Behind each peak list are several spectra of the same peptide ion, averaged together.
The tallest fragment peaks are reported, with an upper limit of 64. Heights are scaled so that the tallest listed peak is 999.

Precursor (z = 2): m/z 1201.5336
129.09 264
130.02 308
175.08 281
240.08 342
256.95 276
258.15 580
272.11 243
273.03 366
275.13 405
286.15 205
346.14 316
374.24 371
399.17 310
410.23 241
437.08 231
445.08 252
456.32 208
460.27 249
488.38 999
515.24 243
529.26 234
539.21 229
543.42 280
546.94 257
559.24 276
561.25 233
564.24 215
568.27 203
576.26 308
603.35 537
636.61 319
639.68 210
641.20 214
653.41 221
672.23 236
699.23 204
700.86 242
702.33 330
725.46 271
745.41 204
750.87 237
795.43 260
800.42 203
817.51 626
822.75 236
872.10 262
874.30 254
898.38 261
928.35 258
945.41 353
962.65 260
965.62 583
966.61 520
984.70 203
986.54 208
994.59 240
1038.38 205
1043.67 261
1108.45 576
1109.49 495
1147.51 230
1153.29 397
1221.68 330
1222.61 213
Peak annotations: y2 (275.13), y3 (374.24), y4 (488.38), y5 (603.35), y6 (702.33), y7 (817.51), y8 (945.41), y9 (1108.45), y10 (1221.68), b6 (576.26), y1-H2O (129.09), y7-NH3 (800.42), y8-NH3 (928.35), b3-H2O (272.11), b6-NH3 (559.24), a2 (175.08), y9 M+1 (1109.49), y10 M+1 (1222.61)
Suggested sequence: AMSGQTM[+15.9949]DQSQLYQDVDNVQK
Assignment confidence: 99%
Theoretical neutral mass: 2401.0526 Da

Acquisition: Species sampled: Zea mays. Precursors were fragmented using HCD. Fragments were measured at unit resolution, so match them within 0.5 m/z.